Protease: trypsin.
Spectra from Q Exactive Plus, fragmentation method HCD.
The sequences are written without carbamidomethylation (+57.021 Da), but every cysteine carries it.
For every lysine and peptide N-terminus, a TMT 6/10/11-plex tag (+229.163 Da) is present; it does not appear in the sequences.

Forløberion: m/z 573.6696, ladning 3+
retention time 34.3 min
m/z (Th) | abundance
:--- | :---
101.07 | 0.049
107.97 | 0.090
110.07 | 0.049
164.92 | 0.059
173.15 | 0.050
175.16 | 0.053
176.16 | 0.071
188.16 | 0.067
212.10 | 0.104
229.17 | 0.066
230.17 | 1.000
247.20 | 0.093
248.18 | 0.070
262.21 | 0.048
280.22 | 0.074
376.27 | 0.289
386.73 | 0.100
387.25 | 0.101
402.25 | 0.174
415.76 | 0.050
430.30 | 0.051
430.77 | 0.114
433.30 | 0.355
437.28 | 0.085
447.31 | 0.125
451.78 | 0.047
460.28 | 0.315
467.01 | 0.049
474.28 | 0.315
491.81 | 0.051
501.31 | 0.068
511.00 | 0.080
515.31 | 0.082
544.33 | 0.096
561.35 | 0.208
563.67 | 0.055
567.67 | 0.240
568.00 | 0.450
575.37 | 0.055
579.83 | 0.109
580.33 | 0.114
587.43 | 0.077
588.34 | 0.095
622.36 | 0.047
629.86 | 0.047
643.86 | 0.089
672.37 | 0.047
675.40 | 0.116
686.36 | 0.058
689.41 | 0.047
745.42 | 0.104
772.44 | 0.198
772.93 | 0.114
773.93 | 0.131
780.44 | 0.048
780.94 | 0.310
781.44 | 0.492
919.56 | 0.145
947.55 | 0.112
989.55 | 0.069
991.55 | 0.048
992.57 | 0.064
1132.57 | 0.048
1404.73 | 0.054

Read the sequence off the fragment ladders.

Since the precursor at m/z 573.6696 has charge 3+, its neutral mass is 1717.987 Da.

Here is the y series, read from the C-terminus and starting from water plus a proton (19.018):
y1 376.27: +357.25 = K(+229.16)
y2 433.30: +57.03 = G
y3 561.35: +128.05 = Q
y4 675.40: +114.05 = N
y5 772.44: +97.04 = P
y 1132.57: +360.13 = residues left unassigned
Final y -> MH+: 586.42 = K(+229.16) with the terminal +229.16

In the b series, reading runs from the N-terminus and begins at a proton (1.007):
b1 587.43: +586.42 = K(+229.16) with the terminal +229.16
b 947.55: +360.12 = residues left unassigned

That gives K<360.12>PNQGK; these steps do not settle the rest.

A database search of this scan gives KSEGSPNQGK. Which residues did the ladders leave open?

360.12 = SEGS (calculated 360.128)
Peptide mass: 1717.993 Da (calculated).

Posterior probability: 0.99
What each peak is:
| m/z | ion |
|---|---|
| 376.27 | y1 |
| 433.30 | y2 |
| 561.35 | y3 |
| 675.40 | y4 |
| 772.44 | y5 |
| 386.73 | y5 2+ |
| 1132.57 | y9 |
| 587.43 | b1 |
| 402.25 | b3 2+ |
| 430.77 | b4 2+ |
| 947.55 | b5 |
| 474.28 | b5 2+ |
| 579.83 | b7 2+ |
| 643.86 | b8 2+ |
| 672.37 | b9 2+ |
| 544.33 | y3-NH3 |
| 919.56 | a5 |
| 567.67 | parent-H2O 3+ |
| 568.00 | parent-NH3 3+ |
| 101.07 | imm(Q) |
| 230.17 | cleaved tag |
| 580.33 | b7 2+ 13C |